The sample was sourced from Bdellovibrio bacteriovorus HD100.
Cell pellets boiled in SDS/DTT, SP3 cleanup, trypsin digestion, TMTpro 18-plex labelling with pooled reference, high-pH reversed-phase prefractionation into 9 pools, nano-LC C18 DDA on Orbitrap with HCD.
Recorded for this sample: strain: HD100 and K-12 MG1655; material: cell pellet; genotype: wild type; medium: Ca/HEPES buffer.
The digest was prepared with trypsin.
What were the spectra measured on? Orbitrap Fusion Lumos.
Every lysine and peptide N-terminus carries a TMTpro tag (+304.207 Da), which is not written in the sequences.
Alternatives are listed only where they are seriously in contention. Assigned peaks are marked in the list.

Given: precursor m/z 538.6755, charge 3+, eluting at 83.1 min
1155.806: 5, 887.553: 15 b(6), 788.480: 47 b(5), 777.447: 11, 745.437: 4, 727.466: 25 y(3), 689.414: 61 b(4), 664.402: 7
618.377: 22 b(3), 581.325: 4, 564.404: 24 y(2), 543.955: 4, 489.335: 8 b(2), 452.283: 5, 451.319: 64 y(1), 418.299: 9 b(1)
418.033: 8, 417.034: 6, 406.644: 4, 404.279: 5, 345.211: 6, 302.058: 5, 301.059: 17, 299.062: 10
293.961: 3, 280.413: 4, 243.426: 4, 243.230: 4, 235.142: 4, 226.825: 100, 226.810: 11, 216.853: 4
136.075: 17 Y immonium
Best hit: IAEAVVYLK
Match probability: 99%
Elemental formula: C64[13C]14H130N12[15N]4O19
Protein match: Crp/Fnr family transcriptional regulator (Bd1300, Q6MNF7)
Location: 134-142
Taxon: Bdellovibrio bacteriovorus
Observed mass: 1613.005 Da
Stretches of unproven order: none